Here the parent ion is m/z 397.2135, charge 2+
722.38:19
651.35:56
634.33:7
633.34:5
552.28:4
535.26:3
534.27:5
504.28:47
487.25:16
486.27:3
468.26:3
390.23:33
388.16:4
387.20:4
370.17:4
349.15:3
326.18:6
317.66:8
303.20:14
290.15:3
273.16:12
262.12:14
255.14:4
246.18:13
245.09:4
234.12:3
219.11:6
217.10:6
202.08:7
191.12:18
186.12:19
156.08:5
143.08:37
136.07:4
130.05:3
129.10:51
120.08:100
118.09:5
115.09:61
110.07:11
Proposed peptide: AAFNSGKV
Confidence in the match: 99%
Elemental formula: C35H56N10O11; Calculated mass: 792.4130 Da; Explained intensity: 83%; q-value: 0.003; Organism: Homo sapiens; Residues the ladder does not order: none
Fragment ions:
115.09	a2
118.09	y1
120.08	F immonium
143.08	b2
186.12	int GK
191.12	int AF-CO
202.08	int NS
219.11	int AF
234.12	int FN-CO
246.18	y2
255.14	int SGK-H2O
262.12	int FN
273.16	int SGK
290.15	b3
303.20	y3
317.66	y6-NH3^2
326.18	y6^2
349.15	int FNS
387.20	int NSGK
390.23	y4
486.27	y5-H2O
487.25	y5-NH3
504.28	y5
633.34	y6-H2O
634.33	y6-NH3
651.35	y6
722.38	y7

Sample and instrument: The study covers Escherichia coli and Homo sapiens. Conditions of this sample: strain: A549; material: cells. The workflow contained no protease digestion step. Instrument used: Orbitrap Exploris 480. Fragmentation used: HCD.